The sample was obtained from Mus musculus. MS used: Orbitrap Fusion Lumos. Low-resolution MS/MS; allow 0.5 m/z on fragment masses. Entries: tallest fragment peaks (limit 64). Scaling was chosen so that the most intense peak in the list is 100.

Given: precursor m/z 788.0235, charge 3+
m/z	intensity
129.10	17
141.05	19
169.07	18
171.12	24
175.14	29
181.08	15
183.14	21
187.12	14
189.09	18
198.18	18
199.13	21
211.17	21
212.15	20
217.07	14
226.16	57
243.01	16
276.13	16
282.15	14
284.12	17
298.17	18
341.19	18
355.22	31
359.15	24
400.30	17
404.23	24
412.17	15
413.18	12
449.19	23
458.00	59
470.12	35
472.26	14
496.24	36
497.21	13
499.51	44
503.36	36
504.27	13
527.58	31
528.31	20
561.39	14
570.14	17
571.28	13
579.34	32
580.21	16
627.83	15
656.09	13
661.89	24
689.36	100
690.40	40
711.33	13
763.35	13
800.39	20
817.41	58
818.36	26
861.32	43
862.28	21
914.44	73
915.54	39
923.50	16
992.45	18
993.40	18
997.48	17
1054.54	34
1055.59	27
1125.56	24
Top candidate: LPAPQEDTASEAGT(+79.97)PQGEVQTR (95%)
PTMs: phosphorylation on T14 | Intensity explained: 49% | Order not shown by the fragments: L1-P2, P4-A9, S10-T14, G17-E18
What each peak is: 175.14 -> y_1, 183.14 -> a_2, 211.17 -> b_2, 276.13 -> y_2, 282.15 -> b_3, 404.23 -> y_3, 458.00 -> y_8^2+, 499.51 -> y_9-H3PO4^2+, 503.36 -> y_4, 504.27 -> y_4 isotope, 561.39 -> b_11-H2O^2+, 627.83 -> y_12-H3PO4^2+, 689.36 -> y_6, 690.40 -> y_6 isotope, 711.33 -> y_13-H2O^2+, 800.39 -> y_7-NH3, 817.41 -> y_7, 818.36 -> y_7 isotope, 914.44 -> y_8, 915.54 -> y_8 isotope, 923.50 -> b_9, 992.45 -> y_18^2+ or b_10-H2O, 997.48 -> y_9-H3PO4, 1054.54 -> y_10-H3PO4, 1055.59 -> y_10-H3PO4 isotope